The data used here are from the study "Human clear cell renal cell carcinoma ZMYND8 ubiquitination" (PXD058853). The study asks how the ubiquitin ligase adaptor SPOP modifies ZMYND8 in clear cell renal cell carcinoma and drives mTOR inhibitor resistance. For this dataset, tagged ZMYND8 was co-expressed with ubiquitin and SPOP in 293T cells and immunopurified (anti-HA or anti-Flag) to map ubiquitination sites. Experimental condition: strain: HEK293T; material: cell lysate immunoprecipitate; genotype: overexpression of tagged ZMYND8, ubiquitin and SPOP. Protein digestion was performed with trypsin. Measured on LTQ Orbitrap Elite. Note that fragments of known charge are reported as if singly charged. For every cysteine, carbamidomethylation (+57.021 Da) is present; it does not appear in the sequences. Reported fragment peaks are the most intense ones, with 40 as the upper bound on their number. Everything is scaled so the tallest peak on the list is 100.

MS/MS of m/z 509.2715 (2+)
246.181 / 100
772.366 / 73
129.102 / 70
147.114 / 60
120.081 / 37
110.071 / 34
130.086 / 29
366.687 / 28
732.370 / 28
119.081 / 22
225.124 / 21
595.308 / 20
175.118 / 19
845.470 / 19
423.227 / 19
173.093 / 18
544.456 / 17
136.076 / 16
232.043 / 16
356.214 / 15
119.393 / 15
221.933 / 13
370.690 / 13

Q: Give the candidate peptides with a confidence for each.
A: ATLHSFDVK
Reliability: secure, 99%
Next best: nothing close

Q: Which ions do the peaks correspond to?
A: 147.114: y1, 246.181: y2, 595.308: y5, 732.370: y6, 366.687: y6 2+, 173.093: b2, 423.227: b4, 772.366: b7, 129.102: y1-H2O, 130.086: y1-NH3, 110.071: Imm-H, 120.081: Imm-F

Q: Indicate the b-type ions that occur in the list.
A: b2, b4 and b7.

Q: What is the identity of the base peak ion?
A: The ion y2 gives the peak at m/z 246.181; it corresponds to the last 2 residues (VK), charge 1+.